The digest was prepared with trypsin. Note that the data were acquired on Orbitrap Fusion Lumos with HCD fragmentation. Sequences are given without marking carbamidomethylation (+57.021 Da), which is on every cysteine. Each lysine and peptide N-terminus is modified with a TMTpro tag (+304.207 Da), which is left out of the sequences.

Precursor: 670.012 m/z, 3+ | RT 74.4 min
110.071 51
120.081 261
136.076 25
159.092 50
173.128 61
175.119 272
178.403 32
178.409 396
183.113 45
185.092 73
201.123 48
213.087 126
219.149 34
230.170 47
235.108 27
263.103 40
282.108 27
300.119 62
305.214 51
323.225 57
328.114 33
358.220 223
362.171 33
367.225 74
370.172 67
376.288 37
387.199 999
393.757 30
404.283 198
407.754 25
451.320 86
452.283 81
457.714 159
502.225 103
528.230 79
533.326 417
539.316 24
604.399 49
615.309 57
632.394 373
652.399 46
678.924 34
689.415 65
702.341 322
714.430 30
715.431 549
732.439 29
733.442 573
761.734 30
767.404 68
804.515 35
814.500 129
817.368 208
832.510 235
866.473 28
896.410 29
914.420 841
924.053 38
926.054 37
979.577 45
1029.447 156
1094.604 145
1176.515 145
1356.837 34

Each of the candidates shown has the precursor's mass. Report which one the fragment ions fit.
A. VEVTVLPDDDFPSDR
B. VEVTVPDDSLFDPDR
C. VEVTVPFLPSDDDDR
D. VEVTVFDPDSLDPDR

Candidate D: VEVTVFDPDSLDPDR.

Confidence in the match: near certain
Annotated peaks: 120.081 [F immonium], 173.128 [internal-VT-CO], 175.119 [y1], 183.113 [internal-VT-H2O], 185.092 [internal-DP-CO], 201.123 [internal-VT], 213.087 [internal-DP], 235.108 [internal-FD-CO], 263.103 [internal-FD], 282.108 [internal-PDS-H2O], 300.119 [internal-PDS], 305.214 [tag ion], 328.114 [internal-DPD], 362.171 [internal-VFD], 370.172 [y3-NH3], 376.288 [a1], 387.199 [y3], 404.283 [b1], 457.714 [y8++], 502.225 [y4], 528.230 [internal-PDSLD], 533.326 [b2], 604.399 [a3], 615.309 [y5], 632.394 [b3], 702.341 [y6], 715.431 [b4-H2O], 733.442 [b4], 804.515 [a5], 814.500 [b5-H2O], 817.368 [y7], 832.510 [b5], 896.410 [y8-H2O], 914.420 [y8], 979.577 [b6], 1029.447 [y9], 1094.604 [b7], 1176.515 [y10]